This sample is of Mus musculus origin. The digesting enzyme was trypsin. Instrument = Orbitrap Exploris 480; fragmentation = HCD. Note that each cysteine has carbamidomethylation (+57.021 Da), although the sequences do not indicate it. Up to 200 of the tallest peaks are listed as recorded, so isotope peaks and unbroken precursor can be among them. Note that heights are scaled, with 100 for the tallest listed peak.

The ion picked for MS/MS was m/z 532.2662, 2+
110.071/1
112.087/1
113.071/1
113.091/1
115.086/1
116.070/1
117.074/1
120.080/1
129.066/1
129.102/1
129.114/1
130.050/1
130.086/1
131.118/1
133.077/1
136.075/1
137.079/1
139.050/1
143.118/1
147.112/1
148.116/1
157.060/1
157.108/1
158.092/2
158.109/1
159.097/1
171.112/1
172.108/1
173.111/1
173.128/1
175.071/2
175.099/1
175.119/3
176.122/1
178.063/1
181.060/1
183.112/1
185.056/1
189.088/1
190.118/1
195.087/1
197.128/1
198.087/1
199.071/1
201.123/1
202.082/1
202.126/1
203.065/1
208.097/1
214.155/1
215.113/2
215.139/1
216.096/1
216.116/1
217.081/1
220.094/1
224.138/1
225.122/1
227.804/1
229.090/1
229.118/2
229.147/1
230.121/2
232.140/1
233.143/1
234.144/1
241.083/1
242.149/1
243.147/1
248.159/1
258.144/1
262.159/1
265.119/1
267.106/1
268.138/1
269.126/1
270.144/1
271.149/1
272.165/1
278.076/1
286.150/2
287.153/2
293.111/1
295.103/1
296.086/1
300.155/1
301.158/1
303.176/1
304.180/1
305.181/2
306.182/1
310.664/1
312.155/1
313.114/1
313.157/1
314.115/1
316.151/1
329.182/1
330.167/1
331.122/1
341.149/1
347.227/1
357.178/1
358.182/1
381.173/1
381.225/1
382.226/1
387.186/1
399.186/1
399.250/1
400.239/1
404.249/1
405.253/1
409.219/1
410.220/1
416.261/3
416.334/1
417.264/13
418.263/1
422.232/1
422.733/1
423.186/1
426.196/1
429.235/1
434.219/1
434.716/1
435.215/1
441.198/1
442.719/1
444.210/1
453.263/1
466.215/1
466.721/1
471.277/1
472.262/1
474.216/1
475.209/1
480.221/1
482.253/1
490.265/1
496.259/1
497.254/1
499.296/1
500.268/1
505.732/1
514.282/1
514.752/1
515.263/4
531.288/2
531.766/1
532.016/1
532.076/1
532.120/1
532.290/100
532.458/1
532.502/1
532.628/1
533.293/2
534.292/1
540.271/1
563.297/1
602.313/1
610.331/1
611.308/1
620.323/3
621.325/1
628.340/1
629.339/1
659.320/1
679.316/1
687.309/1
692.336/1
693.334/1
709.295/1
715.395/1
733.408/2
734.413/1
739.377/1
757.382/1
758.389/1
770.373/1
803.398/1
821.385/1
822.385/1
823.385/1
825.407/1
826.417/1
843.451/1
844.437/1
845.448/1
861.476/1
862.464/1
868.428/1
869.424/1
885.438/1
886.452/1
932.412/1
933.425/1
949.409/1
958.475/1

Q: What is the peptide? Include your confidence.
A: DSQLSEVASK
Match probability: 99%

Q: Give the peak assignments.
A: {"129.102": "y1-H2O", "130.086": "y1-NH3", "147.112": "y1", "148.116": "y1 M+1", "175.071": "a2", "185.056": "b2-H2O", "203.065": "b2", "234.144": "y2", "258.144": "y5-H2O^2+", "300.155": "internal-EVA", "305.181": "y3", "306.182": "y3 M+1", "310.664": "y6^2+", "312.155": "internal-LSE-H2O", "313.114": "b3-H2O", "313.157": "internal-LSE-H2O M+1", "314.115": "b3-H2O M+1", "316.151": "internal-SEV", "329.182": "internal-SQL", "330.167": "internal-LSE", "331.122": "b3", "387.186": "internal-SEVA", "404.249": "y4", "405.253": "y4 M+1", "422.232": "y8-H2O^2+", "422.733": "y8-H2O^2+ M+1", "426.196": "b4-H2O", "429.235": "internal-LSEV", "444.210": "b4", "602.313": "y6-H2O", "620.323": "y6", "621.325": "y6 M+1", "715.395": "y7-H2O", "733.408": "y7", "734.413": "y7 M+1", "843.451": "y8-H2O", "844.437": "y8-NH3", "845.448": "y8-NH3 M+1"}

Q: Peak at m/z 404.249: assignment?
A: m/z 404.249 is labelled y4, which refers to the last 4 residues (VASK), charge 1+.

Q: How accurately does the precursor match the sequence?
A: The m/z calculates to 532.2669, so the error is -1.4 ppm.

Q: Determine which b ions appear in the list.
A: b2, b3 and b4.